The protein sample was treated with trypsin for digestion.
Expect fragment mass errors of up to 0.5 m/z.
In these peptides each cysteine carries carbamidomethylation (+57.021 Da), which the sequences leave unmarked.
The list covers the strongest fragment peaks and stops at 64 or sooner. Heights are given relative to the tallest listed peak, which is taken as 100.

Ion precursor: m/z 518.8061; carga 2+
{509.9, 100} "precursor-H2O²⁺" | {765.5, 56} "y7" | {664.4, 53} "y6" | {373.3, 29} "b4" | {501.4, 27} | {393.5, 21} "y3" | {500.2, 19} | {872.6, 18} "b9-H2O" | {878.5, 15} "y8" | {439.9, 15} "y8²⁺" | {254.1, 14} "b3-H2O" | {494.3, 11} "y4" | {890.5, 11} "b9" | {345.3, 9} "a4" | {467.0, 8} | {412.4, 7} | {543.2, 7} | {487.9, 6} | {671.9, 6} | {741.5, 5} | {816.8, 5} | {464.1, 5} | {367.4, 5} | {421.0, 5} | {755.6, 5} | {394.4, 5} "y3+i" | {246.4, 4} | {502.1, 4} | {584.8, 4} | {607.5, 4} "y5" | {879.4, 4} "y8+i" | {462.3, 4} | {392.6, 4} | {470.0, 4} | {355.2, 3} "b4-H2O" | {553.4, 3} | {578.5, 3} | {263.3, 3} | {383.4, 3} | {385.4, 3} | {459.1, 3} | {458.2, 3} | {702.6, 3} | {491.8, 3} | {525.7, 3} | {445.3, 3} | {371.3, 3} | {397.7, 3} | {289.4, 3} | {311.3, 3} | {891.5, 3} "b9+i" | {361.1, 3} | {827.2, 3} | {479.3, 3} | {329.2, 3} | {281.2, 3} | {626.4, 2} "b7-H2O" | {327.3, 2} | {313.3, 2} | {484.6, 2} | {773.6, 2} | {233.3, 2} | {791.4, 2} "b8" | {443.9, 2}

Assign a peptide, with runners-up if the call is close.
GTITGLTFVK
Assignment confidence: 0.99

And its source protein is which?
Carbohydrate-binding module family 13 protein (M408DRAFT_321139, A0A0C2X1B9), residues 114 to 123 (not unique: other genes encoding it, 1).

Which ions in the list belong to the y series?
y3, y4, y5, y6, y7 and y8.

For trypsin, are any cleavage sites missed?
No site was missed.